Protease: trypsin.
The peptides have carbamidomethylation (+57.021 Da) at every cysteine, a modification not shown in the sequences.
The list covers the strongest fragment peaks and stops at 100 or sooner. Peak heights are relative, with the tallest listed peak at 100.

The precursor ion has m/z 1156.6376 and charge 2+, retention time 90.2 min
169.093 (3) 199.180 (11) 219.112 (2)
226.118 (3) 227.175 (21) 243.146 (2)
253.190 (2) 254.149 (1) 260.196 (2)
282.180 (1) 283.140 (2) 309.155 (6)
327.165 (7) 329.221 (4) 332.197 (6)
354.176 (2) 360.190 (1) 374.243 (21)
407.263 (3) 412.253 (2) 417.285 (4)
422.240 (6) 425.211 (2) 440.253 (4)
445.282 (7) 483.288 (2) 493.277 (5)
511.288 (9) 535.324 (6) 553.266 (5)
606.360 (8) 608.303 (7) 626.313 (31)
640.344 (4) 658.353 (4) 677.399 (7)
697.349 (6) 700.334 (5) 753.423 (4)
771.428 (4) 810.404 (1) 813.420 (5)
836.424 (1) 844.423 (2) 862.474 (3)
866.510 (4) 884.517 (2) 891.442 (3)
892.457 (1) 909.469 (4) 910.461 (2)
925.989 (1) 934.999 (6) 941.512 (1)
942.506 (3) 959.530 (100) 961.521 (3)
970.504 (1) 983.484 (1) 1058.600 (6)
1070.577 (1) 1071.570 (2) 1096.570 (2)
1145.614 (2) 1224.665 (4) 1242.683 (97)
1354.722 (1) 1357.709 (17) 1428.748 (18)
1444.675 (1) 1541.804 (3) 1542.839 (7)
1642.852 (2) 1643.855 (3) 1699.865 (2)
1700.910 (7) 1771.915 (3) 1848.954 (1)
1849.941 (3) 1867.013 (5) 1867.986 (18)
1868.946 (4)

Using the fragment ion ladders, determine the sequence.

Precursor (2+) at m/z 1156.6376: neutral mass 2311.261 Da.

y series, read from the C-terminus, beginning at water plus a proton (19.018):
y2 260.196: +241.178 = a gap consistent with K + L/I
y3 407.263: +147.067 = F
y4 535.324: +128.061 = Q
y5 606.360: +71.036 = A
y6 677.399: +71.039 = A
y8 862.474: +185.075 = a gap consistent with A + N, or G + Q
y9 959.530: +97.056 = P
y10 1058.600: +99.070 = V
y11 1145.614: +87.014 = S
y12 1242.683: +97.069 = P
y13 1357.709: +115.026 = D
y14 1428.748: +71.039 = A
y(n) 1867.986: +439.238 = a gap that this step does not resolve
Last y -> MH+ (whole peptide): 444.28 = a gap that this step does not resolve

With a proton (1.007) as the starting point, the b ladder from the N-terminus reads:
b2 227.175: +226.168 = a mass that would fit L/I + L/I
b3 374.243: +147.068 = F
b4 445.282: +71.039 = A
b(n) 771.428: +326.146 = a mass that would fit Y + Y
b(n) 884.517: +113.089 = L/I
b(n) 1070.577: +186.060 = a gap consistent with W, or A + D, or E + G

These steps get as far as <226.168>FA<326.146>LADPSVP<185.075>AAQF<241.178>, leaving the gaps open. L is written for L/I.

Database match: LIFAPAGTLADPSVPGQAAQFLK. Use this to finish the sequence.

226.168 = LI (calculated 226.168)
326.146 = PAGT (calculated 326.159)
185.075 = GQ (calculated 185.080)
241.178 = LK (calculated 241.179)
Total: 2311.258 Da calculated, 2311.261 Da from the precursor.

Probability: 99%
Marked peaks:
| m/z | ion |
|---|---|
| 199.180 | a(2) |
| 219.112 | int. FA |
| 226.118 | int. PAG |
| 227.175 | b(2) |
| 254.149 | int. VPG |
| 260.196 | y(2) |
| 283.140 | int. PGQ |
| 327.165 | int. PAGT |
| 332.197 | int. IFA |
| 354.176 | int. PGQA |
| 374.243 | b(3) |
| 407.263 | y(3) |
| 417.285 | a(4) |
| 425.211 | int. PGQAA |
| 445.282 | b(4) |
| 511.288 | int. PAGTLA |
| 535.324 | y(4) |
| 606.360 | y(5) |
| 677.399 | y(6) |
| 753.423 | b(8)-H2O |
| 771.428 | b(8) |
| 813.420 | y(16)-NH3 2+ |
| 862.474 | y(8) |
| 866.510 | b(9)-H2O |
| 884.517 | b(9) |
| 925.989 | y(19)-NH3 2+ |
| 942.506 | y(9)-NH3 |
| 959.530 | y(9) |
| 1058.600 | y(10) |
| 1070.577 | b(11) |
| 1145.614 | y(11) |
| 1224.665 | y(12)-H2O |
| 1242.683 | y(12) |
| 1357.709 | y(13) |
| 1428.748 | y(14) |
| 1642.852 | y(16) |
| 1643.855 | y(16) 13C |
| 1867.986 | y(19) |